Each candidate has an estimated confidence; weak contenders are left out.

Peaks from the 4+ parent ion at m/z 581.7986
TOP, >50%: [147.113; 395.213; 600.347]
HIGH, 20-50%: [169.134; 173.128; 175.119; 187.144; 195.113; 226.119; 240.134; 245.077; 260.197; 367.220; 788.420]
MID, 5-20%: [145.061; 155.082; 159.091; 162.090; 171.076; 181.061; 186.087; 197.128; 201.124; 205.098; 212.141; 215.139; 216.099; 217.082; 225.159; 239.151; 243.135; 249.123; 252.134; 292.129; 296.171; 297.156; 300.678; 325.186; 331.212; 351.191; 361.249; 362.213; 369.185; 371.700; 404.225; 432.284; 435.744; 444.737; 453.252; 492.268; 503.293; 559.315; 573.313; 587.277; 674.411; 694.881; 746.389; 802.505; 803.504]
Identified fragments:
| m/z | ion |
|---|---|
| 175.12 | y1+ +R |
| 404.23 | y3+ +QT |
| 503.29 | y4+ +V |
| 600.35 | y5+ +P |
| 300.68 | y5++ |
| 788.42 | y7+ +ST |
| 395.21 | b3+ +RTH |
| 492.27 | b4+ +P |
| 444.74 | b9++ |
| 573.31 | b12++ +SGI |
| 435.74 | b9-H2O++ |
| 367.22 | a3+ |
| 252.13 | internal PPG |
| 325.19 | internal PVQ |
Candidate: RTHPPGGKGSGIFDESTPVQTR (probable)
Chemical formula: C99H158N32O33
Explained intensity: 37%
Precursor neutral mass: 2323.165 Da

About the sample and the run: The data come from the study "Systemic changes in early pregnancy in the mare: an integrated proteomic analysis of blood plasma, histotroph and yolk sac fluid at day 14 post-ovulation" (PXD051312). The sample analysed here came from Equus caballus. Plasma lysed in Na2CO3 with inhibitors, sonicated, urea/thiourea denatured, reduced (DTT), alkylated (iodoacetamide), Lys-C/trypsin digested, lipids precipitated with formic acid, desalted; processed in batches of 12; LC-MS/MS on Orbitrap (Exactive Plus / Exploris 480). Protein cleavage by trypsin. These are HCD spectra.